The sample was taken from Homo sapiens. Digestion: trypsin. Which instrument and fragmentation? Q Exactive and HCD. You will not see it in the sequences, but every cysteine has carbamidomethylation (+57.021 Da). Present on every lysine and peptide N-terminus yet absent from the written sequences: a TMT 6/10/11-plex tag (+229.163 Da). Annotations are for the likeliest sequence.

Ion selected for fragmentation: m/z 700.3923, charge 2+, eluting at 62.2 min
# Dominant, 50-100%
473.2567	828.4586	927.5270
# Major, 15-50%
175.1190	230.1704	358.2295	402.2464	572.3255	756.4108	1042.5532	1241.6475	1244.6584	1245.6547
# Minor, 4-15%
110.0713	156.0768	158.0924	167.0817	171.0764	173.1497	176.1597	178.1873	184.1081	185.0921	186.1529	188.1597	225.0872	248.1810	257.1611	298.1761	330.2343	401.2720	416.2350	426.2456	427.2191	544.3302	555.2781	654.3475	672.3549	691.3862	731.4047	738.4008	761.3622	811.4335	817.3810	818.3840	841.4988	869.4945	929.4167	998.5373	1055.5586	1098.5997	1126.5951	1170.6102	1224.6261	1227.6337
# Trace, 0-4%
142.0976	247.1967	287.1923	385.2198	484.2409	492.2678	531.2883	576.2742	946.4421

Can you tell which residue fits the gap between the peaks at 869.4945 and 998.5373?
The two peaks differ by 129.0428; this matches glutamate (E), residue mass 129.0426.

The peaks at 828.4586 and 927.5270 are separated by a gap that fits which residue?
Taking the difference yields 99.0684, in agreement with valine (V), residue mass 99.0684.

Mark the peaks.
{"y1 +R": 175.1190, "y4 +GAV": 402.2464, "y5 +E": 531.2883, "y7 +SL": 731.4047, "y8 +P": 828.4586, "y9 +V": 927.5270, "y10 +D": 1042.5532, "b1 +Q": 358.2295, "b2 +D": 473.2567, "b3 +V": 572.3255, "b5 +PS": 756.4108, "b6 +L": 869.4945, "b7 +E": 998.5373, "b8 +G": 1055.5586, "b9 +A": 1126.5951, "y1-NH3": 158.0924, "y2-NH3": 257.1611, "y4-NH3": 385.2198, "y8-NH3": 811.4335, "b5-H2O": 738.4008, "a1": 330.2343, "a3": 544.3302, "a6": 841.4988, "a9": 1098.5997, "parent-H2O 2+": 691.3862, "int(PS-H2O)": 167.0817, "int(PS)": 185.0921, "int(PSL)": 298.1761, "int(PSLE)": 427.2191, "int(PSLEG)": 484.2409, "int(PSLEGA)": 555.2781, "cleaved tag": 230.1704}

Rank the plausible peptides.
QDVPSLEGAVR
Confidence: 99%
Not ruled out: none

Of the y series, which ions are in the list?
y1, y4, y5, y7, y8, y9 and y10.

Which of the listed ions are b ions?
b1, b2, b3, b5, b6, b7, b8 and b9.